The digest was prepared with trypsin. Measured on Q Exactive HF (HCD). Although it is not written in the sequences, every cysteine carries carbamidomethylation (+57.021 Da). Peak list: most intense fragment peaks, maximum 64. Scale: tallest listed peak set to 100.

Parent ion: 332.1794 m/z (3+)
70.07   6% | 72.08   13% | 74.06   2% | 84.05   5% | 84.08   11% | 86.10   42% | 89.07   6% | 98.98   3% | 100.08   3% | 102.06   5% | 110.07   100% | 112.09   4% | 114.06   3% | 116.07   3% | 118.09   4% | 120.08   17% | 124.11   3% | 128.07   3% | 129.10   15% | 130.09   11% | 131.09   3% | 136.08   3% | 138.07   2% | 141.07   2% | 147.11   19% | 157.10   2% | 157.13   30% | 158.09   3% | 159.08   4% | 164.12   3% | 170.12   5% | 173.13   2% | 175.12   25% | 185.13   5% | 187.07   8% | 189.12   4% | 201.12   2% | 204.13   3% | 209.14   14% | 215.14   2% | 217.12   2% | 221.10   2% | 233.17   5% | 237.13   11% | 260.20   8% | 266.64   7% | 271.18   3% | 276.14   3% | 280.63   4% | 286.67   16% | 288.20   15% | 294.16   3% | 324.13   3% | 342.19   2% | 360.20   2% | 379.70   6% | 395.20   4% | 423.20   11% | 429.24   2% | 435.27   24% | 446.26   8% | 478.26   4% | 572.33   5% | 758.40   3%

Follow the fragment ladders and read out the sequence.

For the precursor at m/z 332.1794 in charge state 3+, the neutral mass is 993.516 Da.

y ions in order from the C-terminus, measured from water plus a proton (19.018):
y1 175.12: +156.10 = R
y2 288.20: +113.08 = L/I
y3 435.27: +147.07 = F
y4 572.33: +137.06 = H
y? 758.40: +186.07 = a gap that fits W, or A + D, or E + G (order open)
Between the last y ion and the whole peptide (MH+): 236.12 = a gap that fits H + V (order open)

The b ions, taken from the N-terminus, build up from a proton (1.007):
b2 237.13: +236.12 = a gap that fits H + V (order open)
b3 294.16: +57.03 = G
b4 423.20: +129.04 = E

Putting the steps together: [236.12]GEHFLR. This is not a full sequence. Mass does not tell L from I, so L stands for either.

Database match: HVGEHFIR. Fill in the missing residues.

HV weighs 236.127, for the gap of 236.12.
The peptide's calculated mass is 993.514 Da.

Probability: 0.99
Annotation: H immonium 110.07, L/I immonium 86.10, y1 175.12, y3 435.27, F immonium 120.08, y4²⁺ 286.67, y2 288.20, internal-VG-CO 129.10, a2 209.14, V immonium 72.08, b2 237.13, b4 423.20, internal-GE 187.07, y6²⁺ 379.70, E immonium 102.06, y4 572.33, E-H2O immonium 84.05, internal-GE-CO 159.08, b5²⁺ 280.63, a4 395.20, R-NH3 immonium 112.09, y2-NH3 271.18, y1-NH3 158.09, b3-H2O 276.14, internal-GEH 324.13, y6 758.40, b3 294.16, internal-VG 157.10, y7²⁺ 429.24, y5-H2O²⁺ 342.19